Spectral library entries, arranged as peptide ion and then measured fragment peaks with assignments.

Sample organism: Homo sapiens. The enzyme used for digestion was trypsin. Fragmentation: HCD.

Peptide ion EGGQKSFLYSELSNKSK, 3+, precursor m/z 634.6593
101.060 [3]
101.071 [6] [imm Q]
102.055 [12] [a1+]
110.071 [6]
115.076 [4]
120.081 [16] [imm F]
123.081 [3]
129.102 [42] [y1-H2O+]
130.050 [8]
130.086 [8] [y1-NH3+]
136.076 [100] [imm Y]
139.075 [3]
147.112 [12] [y1+]
169.086 [16]
173.128 [3] [internal-LS-CO]
178.053 [3]
183.076 [3]
187.071 [6] [b2+]
187.144 [3]
189.086 [4] [internal-SE-CO]
199.071 [3] [internal-SE-H2O]
200.102 [7]
201.124 [3] [internal-LS]
203.102 [3]
207.112 [10]
217.081 [9] [internal-SE]
223.107 [4]
232.111 [10]
233.164 [3]
234.143 [3] [y2+]
240.133 [3]
249.160 [3]
281.138 [6]
313.157 [3]
329.157 [12]
330.174 [4] [internal-SNK]
345.212 [10] [y3-NH3+]
362.238 [7] [y3+]
365.185 [3]
394.216 [3] [y7-H2O++]
410.220 [7]
446.740 [7] [y8++]
476.282 [8] [y4+]
478.264 [3]
528.268 [4] [y9++]
543.312 [5]
563.314 [26] [y5+]
591.641 [3] [y16+++]
605.298 [3]
676.397 [17] [y6+]
695.313 [6]
701.397 [3]
716.333 [8] [b7-H2O+]
718.389 [13]
719.382 [3]
734.343 [10] [b7+]
805.440 [11] [y7+]
806.428 [4]
810.413 [7]
843.420 [4]
847.437 [12] [b8+]
848.422 [6]
892.471 [31] [y8+]
1055.535 [13] [y9+]
Confidence in the match: high

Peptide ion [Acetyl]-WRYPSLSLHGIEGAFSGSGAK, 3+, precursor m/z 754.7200
110.072 [99] [imm H]
120.081 [11] [imm F]
129.103 [35] [y1-H2O+]
130.087 [19] [y1-NH3+]
136.076 [100] [imm Y]
147.113 [9] [y1+]
159.092 [10] [imm W]
189.124 [10]
191.106 [8]
195.088 [10]
219.101 [78]
251.103 [18]
253.118 [44]
275.171 [10] [y3+]
326.146 [18]
354.169 [10] [y8-NH3++]
376.152 [57]
382.165 [37]
419.226 [8] [y5+]
447.225 [23]
453.199 [17]
461.215 [10]
471.212 [97]
475.215 [37]
479.226 [10]
489.210 [27]
506.260 [28] [y6+]
507.220 [19]
570.284 [11]
570.806 [10]
590.795 [16]
591.300 [25]
599.316 [10]
609.300 [45] [y13++]
619.312 [47]
662.360 [16]
675.853 [10]
676.358 [18]
687.679 [18]
693.318 [30]
720.872 [8]
740.369 [19]
742.363 [8]
748.369 [8]
781.389 [55] [y9+]
784.407 [16]
804.400 [11]
805.405 [21] [b14++]
837.441 [11]
882.361 [16]
892.422 [9] [y10-H2O+]
910.428 [52] [y10+]
930.453 [26]
932.462 [8] [b7+]
945.423 [19]
975.545 [9]
981.433 [23]
1003.551 [22]
1015.535 [42]
1023.513 [28] [y11+]
1043.534 [77]
1046.554 [9]
1080.537 [81] [y12+]
1217.596 [8] [y13+]
Confidence in the match: high

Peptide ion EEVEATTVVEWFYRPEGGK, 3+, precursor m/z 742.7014
195.078 [5]
201.089 [2] [internal-EA]
201.125 [8] [internal-TV]
213.088 [8]
229.120 [37] [internal-EV]
231.099 [24] [a2+]
241.084 [25] [b2-H2O+]
259.095 [55] [b2+]
261.158 [5] [y3+]
299.064 [5]
300.158 [13] [internal-VEA]
302.136 [2] [internal-EAT]
312.158 [31]
313.027 [4]
340.153 [48] [b3-H2O+]
358.163 [13] [b3+]
441.203 [4]
466.233 [5]
469.197 [33] [b4-H2O+]
484.244 [6]
487.263 [9]
540.235 [10] [b5-H2O+]
558.248 [2] [b5+]
570.288 [6] [y9++]
570.789 [6] [y9++ M+1]
583.315 [4]
601.326 [2]
623.274 [5]
634.813 [11] [y10++]
641.283 [8] [b6-H2O+]
643.359 [5] [y6+]
650.670 [4]
651.004 [7]
656.674 [6] [y17+++]
657.005 [10] [y17+++ M+1]
684.345 [30] [y11++]
706.311 [5]
724.314 [7]
724.693 [4]
725.347 [5]
730.695 [8]
731.026 [16]
733.881 [22] [y12++]
784.407 [37] [y13++]
784.906 [42] [y13++ M+1]
806.415 [8] [y7+]
817.414 [2]
823.390 [5]
834.929 [77] [y14++]
861.444 [5] [y15-H2O++]
861.948 [7] [y15-H2O++ M+1]
870.322 [2]
870.448 [84] [y15++]
870.950 [100] [y15++ M+1]
925.961 [10] [y16-H2O++]
926.467 [16] [y16-NH3++]
934.970 [77] [y16++]
953.491 [6] [y8+]
975.495 [2] [y17-H2O++]
984.506 [44] [y17++]
1049.528 [2]
1139.570 [8] [y9+]
1268.619 [5] [y10+]
1367.687 [5] [y11+]
Confidence in the match: high

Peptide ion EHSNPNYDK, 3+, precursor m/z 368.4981
101.072 [10]
102.056 [22] [a1+]
110.072 [61] [imm H]
120.082 [13]
129.103 [99] [y1-H2O+]
130.087 [67] [y1-NH3+]
136.077 [48] [imm Y]
147.114 [100] [y1+]
157.077 [21]
166.062 [9]
167.082 [11]
175.120 [25]
184.109 [9] [internal-NP-CO]
185.072 [23]
187.145 [62]
192.706 [9]
192.717 [15]
194.075 [9]
195.078 [9]
203.081 [16]
207.114 [33]
209.093 [9]
212.104 [29] [internal-NP]
221.105 [32]
226.119 [16]
236.112 [8]
244.094 [10]
244.130 [9] [y2-H2O+]
249.100 [83] [b2-H2O+]
250.084 [10]
251.607 [22]
262.141 [63] [y2+]
267.110 [84] [b2+]
276.157 [12]
278.115 [11] [internal-NY]
309.121 [9]
310.141 [45] [y5-NH3++]
318.655 [61] [y5++]
318.684 [23]
330.147 [12]
336.132 [41] [b3-H2O+]
349.129 [12]
354.142 [29] [b3+]
387.143 [17]
405.153 [29]
422.181 [15]
423.163 [18]
425.205 [59] [y3+]
432.165 [20]
435.189 [8]
440.192 [10] [a4+]
450.176 [52] [b4-H2O+]
451.161 [13] [b4-NH3+]
468.186 [47] [b4+]
473.170 [9]
485.286 [20]
519.242 [12]
520.247 [22]
522.222 [58] [y4-NH3+]
539.249 [47] [y4+]
550.218 [11]
552.212 [18]
619.276 [19] [y5-NH3+]
633.333 [10]
Confidence in the match: high

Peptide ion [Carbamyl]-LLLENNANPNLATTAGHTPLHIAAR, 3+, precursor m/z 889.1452
199.180 [23] [internal-LL-CO]
212.104 [24] [internal-NP]
226.154 [4]
227.175 [20] [internal-LL]
229.093 [5] [internal-NN]
234.312 [6]
242.185 [5] [a2+]
243.134 [6] [internal-LE]
270.181 [100] [b2+]
300.130 [6] [internal-NNA]
316.166 [5]
317.193 [14] [y3+]
325.187 [20] [internal-PNL]
339.080 [7]
340.125 [6]
355.068 [5]
356.218 [5] [internal-LLE]
359.028 [6]
383.264 [19] [b3+]
387.198 [6]
396.228 [5]
400.268 [17]
411.165 [4]
430.278 [14] [y4+]
479.264 [4]
510.274 [4]
567.339 [7] [y5+]
709.394 [5]
765.437 [4] [y15++]
765.936 [6] [y15++ M+1]
777.352 [6]
777.474 [48] [y7+]
849.430 [4]
861.970 [6] [y17-H2O++]
862.472 [19] [y17-NH3++]
867.381 [4]
868.907 [15]
869.406 [18]
870.980 [31] [y17++]
871.482 [53] [y17++ M+1]
878.524 [23] [y8+]
881.900 [16]
911.529 [44]
919.998 [4]
928.503 [18]
964.023 [6]
1003.472 [7]
1015.588 [6] [y9+]
1069.558 [6]
1072.597 [28] [y10+]
1078.054 [11]
1085.526 [5]
1133.566 [5] [y22-NH3++]
1138.662 [4]
1143.629 [17] [y11+]
1144.635 [19] [y11+ M+1]
1244.681 [16] [y12+]
1345.732 [16] [y13+]
1346.739 [23] [y13+ M+1]
1416.763 [20] [y14+]
1417.793 [22]
1418.766 [14]
1601.335 [5]
1741.956 [16]
Confidence in the match: high